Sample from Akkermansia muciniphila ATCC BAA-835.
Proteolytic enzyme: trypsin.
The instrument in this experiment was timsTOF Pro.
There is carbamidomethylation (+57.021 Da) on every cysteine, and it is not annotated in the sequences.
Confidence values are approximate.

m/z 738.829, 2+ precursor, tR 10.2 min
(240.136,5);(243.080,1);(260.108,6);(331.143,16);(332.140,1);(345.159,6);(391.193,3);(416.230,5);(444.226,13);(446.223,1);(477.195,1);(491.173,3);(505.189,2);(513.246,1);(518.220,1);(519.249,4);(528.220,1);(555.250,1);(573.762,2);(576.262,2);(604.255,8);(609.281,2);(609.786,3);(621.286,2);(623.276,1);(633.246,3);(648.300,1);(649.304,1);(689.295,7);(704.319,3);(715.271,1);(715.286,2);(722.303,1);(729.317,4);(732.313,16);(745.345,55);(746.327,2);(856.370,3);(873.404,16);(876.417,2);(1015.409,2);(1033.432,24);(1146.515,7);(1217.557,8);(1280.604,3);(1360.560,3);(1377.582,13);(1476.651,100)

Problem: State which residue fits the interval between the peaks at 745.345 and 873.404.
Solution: Between the peaks lies a gap of 128.059, matching glutamine (Q), for which the residue mass is 128.059.

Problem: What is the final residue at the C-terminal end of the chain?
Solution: Arginine (R).

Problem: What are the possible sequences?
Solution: VCALCQPEQTDR (prob. 0.99)

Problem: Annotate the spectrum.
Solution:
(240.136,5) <unknown>;(243.080,1) <unknown>;(260.108,6) <b2>;(331.143,16) <b3>;(332.140,1) <unknown>;(345.159,6) <int CAL>;(391.193,3) <y3>;(416.230,5) <a4>;(444.226,13) <b4>;(446.223,1) <unknown>;(477.195,1) <unknown>;(491.173,3) <unknown>;(505.189,2) <int CALC>;(513.246,1) <unknown>;(518.220,1) <unknown>;(519.249,4) <y4>;(528.220,1) <unknown>;(555.250,1) <unknown>;(573.762,2) <y9^2>;(576.262,2) <a5>;(604.255,8) <b5>;(609.281,2) <y10^2>;(609.786,3) <unknown>;(621.286,2) <unknown>;(623.276,1) <unknown>;(633.246,3) <unknown>;(648.300,1) <unknown>;(649.304,1) <unknown>;(689.295,7) <y11^2>;(704.319,3) <a6>;(715.271,1) <unknown>;(715.286,2) <b6-NH3>;(722.303,1) <unknown>;(729.317,4) <unknown>;(732.313,16) <b6>;(745.345,55) <y6>;(746.327,2) <unknown>;(856.370,3) <y7-NH3>;(873.404,16) <y7>;(876.417,2) <unknown>;(1015.409,2) <unknown>;(1033.432,24) <y8>;(1146.515,7) <y9>;(1217.557,8) <y10>;(1280.604,3) <unknown>;(1360.560,3) <y11-NH3>;(1377.582,13) <y11>;(1476.651,100) <parent>

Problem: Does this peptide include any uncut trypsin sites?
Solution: The peptide contains none.

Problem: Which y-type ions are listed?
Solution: y3, y4, y6, y7, y8, y9, y10 and y11.

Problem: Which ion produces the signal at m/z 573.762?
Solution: m/z 573.762 is identified as y9^2, representing the last 9 residues (LCQPEQTDR), charge 2+.

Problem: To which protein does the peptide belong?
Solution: Pyridinium-3,5-bisthiocarboxylic acid mononucleotide nickel insertion protein (larC, B2ULM9), residues 303 to 314.